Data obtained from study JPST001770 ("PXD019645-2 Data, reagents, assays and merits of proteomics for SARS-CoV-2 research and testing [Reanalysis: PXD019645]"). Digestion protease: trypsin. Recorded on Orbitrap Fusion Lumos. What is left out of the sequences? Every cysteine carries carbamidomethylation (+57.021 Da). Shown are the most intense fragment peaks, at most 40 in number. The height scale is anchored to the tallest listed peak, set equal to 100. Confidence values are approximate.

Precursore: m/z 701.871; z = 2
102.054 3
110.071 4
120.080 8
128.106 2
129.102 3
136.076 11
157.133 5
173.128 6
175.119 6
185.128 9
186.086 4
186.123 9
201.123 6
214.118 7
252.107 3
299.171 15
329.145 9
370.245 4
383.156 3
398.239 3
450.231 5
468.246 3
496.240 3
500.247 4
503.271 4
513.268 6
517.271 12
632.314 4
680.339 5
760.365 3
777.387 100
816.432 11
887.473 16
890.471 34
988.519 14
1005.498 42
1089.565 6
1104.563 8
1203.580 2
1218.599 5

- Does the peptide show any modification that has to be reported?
  Modifications to report: none.

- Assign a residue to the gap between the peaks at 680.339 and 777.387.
  Difference 97.048, in line with proline (P) (residue mass 97.053).

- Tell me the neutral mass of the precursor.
  The m/z less the proton mass (1.00728), all multiplied by 2, is 1401.727 Da.

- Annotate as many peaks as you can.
  175.12 = y1 +R, 517.27 = y5, 680.34 = y6 +Y, 777.39 = y7 +P, 890.47 = y8 +L, 1005.50 = y9 +D, 1104.56 = y10 +V, 1218.60 = y11 +N, 185.13 = b2 +LA, 299.17 = b3 +N, 398.24 = b4 +V, 513.27 = b5 +D, 500.25 = y5-NH3, 760.37 = y7-NH3, 496.24 = b5-NH3, 157.13 = a2, 370.25 = a4, 186.09 = AN internal, 186.12 = NV-CO internal, 214.12 = NV internal, 329.15 = NVD internal, 136.08 = immonium Y

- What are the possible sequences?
  LANVDLPYPASSR (secure)

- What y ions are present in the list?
  y1, y5, y6, y7, y8, y9, y10 and y11.